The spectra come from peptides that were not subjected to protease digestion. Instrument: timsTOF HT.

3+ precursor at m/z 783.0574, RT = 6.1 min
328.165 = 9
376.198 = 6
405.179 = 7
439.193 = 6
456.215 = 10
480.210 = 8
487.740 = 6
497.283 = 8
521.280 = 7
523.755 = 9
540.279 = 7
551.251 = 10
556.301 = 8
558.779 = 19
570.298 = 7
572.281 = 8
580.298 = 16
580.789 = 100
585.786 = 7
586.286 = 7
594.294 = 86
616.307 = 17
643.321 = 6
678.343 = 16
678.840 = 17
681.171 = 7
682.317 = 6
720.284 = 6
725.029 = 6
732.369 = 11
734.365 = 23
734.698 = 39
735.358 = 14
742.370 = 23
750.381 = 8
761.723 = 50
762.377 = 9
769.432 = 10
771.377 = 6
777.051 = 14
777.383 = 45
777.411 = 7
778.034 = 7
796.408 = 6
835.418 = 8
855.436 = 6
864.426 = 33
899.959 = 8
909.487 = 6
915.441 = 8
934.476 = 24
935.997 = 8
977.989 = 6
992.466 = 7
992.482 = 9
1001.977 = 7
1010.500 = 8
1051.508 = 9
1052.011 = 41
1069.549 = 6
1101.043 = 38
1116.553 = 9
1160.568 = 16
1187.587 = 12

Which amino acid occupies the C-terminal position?
That is glutamine (Q).

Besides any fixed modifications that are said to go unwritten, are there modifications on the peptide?
Yes, the peptide has oxidation on M21.

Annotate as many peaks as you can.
{"b4": 328.165, "int. ASM[Oxidation]V": 405.179, "b5-NH3": 439.193, "b5": 456.215, "y4": 480.210, "y9-H2O++": 487.740, "y10-NH3++": 523.755, "y5": 551.251, "b11++": 558.779, "y11-NH3++": 572.281, "y11++": 580.789, "b12-NH3++": 585.786, "b12-NH3++ isotope": 586.286, "b12++": 594.294, "y12++": 616.307, "b14++": 678.343, "b14++ isotope": 678.840, "b15++": 742.370, "p-CH4SO+++": 761.723, "b16-NH3++": 762.377, "b8": 769.432, "p-H2O+++": 777.051, "p-NH3+++": 777.383, "y8": 864.426, "b19++": 934.476, "b20++": 977.989, "y9": 992.482, "y19-NH3++": 1001.977, "y19++": 1010.500, "b21++": 1051.508, "b22++": 1101.043, "b11": 1116.553, "y11": 1160.568, "b12": 1187.587}

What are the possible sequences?
AAANQGKKSEMAPAQGQKASM[Oxidation]VQ - almost certain

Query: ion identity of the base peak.
The peak at m/z 580.789 belongs to y11++, i.e. the last 11 residues (PAQGQKASMVQ), charge 2+.

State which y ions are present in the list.
y4, y5, y8, y9, y11, y12 and y19.